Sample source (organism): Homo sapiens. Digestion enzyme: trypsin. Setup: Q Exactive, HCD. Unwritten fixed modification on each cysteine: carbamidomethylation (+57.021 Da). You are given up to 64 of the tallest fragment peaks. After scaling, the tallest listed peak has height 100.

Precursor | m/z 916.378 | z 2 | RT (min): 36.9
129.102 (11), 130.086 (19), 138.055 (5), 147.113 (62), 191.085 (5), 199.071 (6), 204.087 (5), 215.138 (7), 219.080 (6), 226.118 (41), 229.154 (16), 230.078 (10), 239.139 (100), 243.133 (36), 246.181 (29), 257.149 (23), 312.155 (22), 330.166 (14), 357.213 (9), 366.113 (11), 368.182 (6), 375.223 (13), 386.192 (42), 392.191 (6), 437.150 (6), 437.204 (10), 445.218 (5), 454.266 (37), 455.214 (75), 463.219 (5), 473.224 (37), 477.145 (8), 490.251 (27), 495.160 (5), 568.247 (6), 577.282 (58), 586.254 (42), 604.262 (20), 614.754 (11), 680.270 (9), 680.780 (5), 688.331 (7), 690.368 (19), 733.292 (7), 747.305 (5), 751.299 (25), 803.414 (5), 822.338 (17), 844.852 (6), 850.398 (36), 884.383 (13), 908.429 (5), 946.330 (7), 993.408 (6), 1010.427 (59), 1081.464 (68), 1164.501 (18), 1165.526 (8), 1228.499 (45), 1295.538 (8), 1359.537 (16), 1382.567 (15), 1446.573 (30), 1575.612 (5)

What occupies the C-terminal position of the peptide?
Lysine (K)

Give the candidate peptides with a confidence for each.
* (+42.01)-TLESMM(+15.99)ACCLSDEVK (prob. 99%)

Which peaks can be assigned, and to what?
129.102 y1-H2O, 130.086 y1-NH3, 147.113 y1, 191.085 internal-SM-CO, 215.138 internal-LE-CO, 219.080 internal-SM, 229.154 a2, 239.139 b2-H2O, 243.133 internal-LE, 246.181 y2, 257.149 b2, 312.155 internal-LES-H2O, 330.166 internal-LES, 357.213 y3-H2O, 366.113 internal-SMM(+15.99), 368.182 b3-H2O, 375.223 y3, 386.192 b3, 437.150 internal-SMM(+15.99)A, 455.214 b4-H2O, 473.224 b4, 490.251 y4, 495.160 internal-ESMM(+15.99), 577.282 y5, 586.254 b5-H2O, 604.262 b5, 614.754 y10^2+, 680.270 y11^2+, 690.368 y6, 733.292 b6-H2O, 751.299 b6, 822.338 b7, 844.852 y14^2+, 850.398 y7, 884.383 precursor-CH4SO^2+, 993.408 y8-NH3, 1010.427 y8, 1081.464 y9, 1164.501 y10-CH4SO, 1228.499 y10, 1295.538 y11-CH4SO, 1359.537 y11, 1382.567 y12-CH4SO, 1446.573 y12, 1575.612 y13

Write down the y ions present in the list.
y1, y2, y3, y4, y5, y6, y7, y8, y9, y10, y11, y12, y13 and y14.

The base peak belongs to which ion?
That's b2-H2O at m/z 239.139, in other words the first 2 residues (TL), charge 1+ after loss of water.

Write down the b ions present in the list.
b2, b3, b4, b5, b6 and b7.